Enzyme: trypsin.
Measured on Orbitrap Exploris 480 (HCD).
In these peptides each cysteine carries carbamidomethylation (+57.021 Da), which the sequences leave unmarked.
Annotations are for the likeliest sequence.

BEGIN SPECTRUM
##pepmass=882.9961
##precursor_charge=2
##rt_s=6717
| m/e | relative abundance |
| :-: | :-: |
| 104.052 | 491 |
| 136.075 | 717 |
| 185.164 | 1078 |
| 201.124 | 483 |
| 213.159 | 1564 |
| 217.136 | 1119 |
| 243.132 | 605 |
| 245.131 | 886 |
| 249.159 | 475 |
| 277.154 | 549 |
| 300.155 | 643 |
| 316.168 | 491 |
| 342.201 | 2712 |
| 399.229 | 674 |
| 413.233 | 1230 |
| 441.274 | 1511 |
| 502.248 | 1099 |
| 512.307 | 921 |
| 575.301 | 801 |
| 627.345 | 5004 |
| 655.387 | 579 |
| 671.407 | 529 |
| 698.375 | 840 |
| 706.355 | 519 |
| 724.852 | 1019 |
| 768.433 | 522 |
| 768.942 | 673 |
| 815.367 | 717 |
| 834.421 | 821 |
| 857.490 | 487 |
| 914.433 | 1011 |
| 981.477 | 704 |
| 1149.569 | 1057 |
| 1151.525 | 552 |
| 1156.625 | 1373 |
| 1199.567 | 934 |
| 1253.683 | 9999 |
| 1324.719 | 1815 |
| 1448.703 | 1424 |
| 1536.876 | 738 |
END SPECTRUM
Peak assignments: y12 1156.625 | y13 1253.683 | y13 2+ 627.345 | y14 1324.719 | b2 213.159 | b3 342.201 | b4 441.274 | b5 512.307 | a2 185.164 | int(IE) 243.132 | int(EVA) 300.155
Possible identities:
1) VIEVAPPIVDTALGGGTR (confidence 0.90)
Formula: C78H133N21O25
Calculated monoisotopic mass: 1763.9781 Da
Precursor error: -0.3 ppm
Bonds covered: 5 of 17
Order taken from the database: V1-I2, P7-R18
Probable second peptide in the scan: DHYGITQVVADPDSPAFQMAETVR (3+), giving y6 706.355 | b7 815.367 | b8 914.433 | y8 981.477 | y10 1149.569 | b11 1199.567